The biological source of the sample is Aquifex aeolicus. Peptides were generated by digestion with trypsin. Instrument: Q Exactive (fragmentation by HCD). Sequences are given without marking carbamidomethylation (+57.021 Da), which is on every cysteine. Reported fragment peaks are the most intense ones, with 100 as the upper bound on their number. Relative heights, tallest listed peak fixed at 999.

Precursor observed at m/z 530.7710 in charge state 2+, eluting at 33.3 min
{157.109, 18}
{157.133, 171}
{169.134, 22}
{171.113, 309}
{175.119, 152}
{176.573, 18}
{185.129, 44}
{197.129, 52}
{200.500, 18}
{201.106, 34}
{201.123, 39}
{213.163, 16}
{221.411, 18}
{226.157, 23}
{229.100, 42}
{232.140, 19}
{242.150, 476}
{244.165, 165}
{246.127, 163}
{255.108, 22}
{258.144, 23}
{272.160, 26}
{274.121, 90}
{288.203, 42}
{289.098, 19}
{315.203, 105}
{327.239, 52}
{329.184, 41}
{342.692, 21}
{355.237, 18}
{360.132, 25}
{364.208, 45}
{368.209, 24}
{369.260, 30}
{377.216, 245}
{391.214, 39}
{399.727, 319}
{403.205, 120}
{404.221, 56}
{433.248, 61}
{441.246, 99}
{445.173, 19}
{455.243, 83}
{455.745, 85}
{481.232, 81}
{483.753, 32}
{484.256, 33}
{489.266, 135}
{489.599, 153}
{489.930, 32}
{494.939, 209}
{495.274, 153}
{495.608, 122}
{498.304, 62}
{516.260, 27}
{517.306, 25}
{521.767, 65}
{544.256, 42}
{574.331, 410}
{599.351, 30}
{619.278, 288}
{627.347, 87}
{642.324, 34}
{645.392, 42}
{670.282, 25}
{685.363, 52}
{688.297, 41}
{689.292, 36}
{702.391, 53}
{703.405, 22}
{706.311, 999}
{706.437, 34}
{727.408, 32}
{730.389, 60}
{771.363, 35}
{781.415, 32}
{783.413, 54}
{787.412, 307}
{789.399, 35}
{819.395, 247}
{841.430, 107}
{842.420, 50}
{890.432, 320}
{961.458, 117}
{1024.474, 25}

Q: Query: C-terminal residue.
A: Arginine [R].

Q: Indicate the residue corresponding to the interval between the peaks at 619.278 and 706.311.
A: Difference 87.033, in line with serine (S) (residue mass 87.032).

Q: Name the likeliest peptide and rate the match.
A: GIAISSEGNGR (very strong, 99%)

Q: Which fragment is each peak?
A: y1+ 175.12 | y2+ 232.14 | y4+ 403.21 | y6+ 619.28 | y7+ 706.31 | y8+ 819.40 | y9+ 890.43 | b2+ 171.11 | b3+ 242.15 | b4+ 355.24 | y1-H2O+ 157.11 | y7-H2O+ 688.30 | a4+ 327.24 | precursor-H2O++ 521.77 | internal AIS 272.16

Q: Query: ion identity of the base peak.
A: You are looking at y7+ at m/z 706.311, which corresponds to the last 7 residues (SSEGNGR), charge 1+.

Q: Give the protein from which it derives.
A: Phosphoribosylformylglycinamidine synthase subunit PurL (purL, O67691), residues 451 to 461.

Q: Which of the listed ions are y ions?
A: y1, y2, y4, y6, y7, y8 and y9.

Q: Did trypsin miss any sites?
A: Missed sites: 0.